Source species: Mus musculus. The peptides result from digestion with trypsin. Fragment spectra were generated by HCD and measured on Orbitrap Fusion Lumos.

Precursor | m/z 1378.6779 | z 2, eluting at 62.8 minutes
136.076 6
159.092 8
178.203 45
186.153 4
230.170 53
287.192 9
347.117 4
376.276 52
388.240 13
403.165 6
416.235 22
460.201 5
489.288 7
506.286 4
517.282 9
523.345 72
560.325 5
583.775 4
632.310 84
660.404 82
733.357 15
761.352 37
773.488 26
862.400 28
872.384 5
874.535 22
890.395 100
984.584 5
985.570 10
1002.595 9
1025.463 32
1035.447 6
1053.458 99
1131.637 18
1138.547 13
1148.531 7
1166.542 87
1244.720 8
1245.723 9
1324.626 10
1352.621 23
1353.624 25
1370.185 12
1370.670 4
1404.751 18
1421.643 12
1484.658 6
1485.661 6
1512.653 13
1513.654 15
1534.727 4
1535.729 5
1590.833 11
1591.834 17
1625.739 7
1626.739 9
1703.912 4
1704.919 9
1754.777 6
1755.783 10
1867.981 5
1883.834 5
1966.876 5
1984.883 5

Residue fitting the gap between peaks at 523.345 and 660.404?
The distance between the peaks is 137.059, which fits the residue mass of histidine (H), 137.059.

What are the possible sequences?
(+229.16)-GETDEEYLWC(+57.02)IEQTLHFK(+229.16)
Reliability: 0.90

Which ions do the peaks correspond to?
immonium Y: 136.08
immonium W: 159.09
whole tag: 230.17
b1: 287.19
int. WC(+57.02): 347.12
y1: 376.28
a2: 388.24
int. C(+57.02)IE: 403.17
b2: 416.24
int. LWC(+57.02): 460.20
a3: 489.29
b3: 517.28
y2: 523.35
b4: 632.31
y3: 660.40
a5: 733.36
b5: 761.35
y4: 773.49
a6: 862.40
b6-H2O: 872.38
y5: 874.54
b6: 890.40
y6-H2O: 984.58
y6-NH3: 985.57
y6: 1002.60
a7: 1025.46
b7-H2O: 1035.45
b7: 1053.46
y7: 1131.64
a8: 1138.55
b8-H2O: 1148.53
b8: 1166.54
y8: 1244.72
y8 isotope: 1245.72
a9: 1324.63
b9: 1352.62
b9 isotope: 1353.62
prec-NH3^2+: 1370.19
y9: 1404.75
a10: 1484.66
a10 isotope: 1485.66
b10: 1512.65
b10 isotope: 1513.65
y10: 1590.83
y10 isotope: 1591.83
b11: 1625.74
b11 isotope: 1626.74
y11: 1703.91
b12: 1754.78
b12 isotope: 1755.78
b14-NH3: 1966.88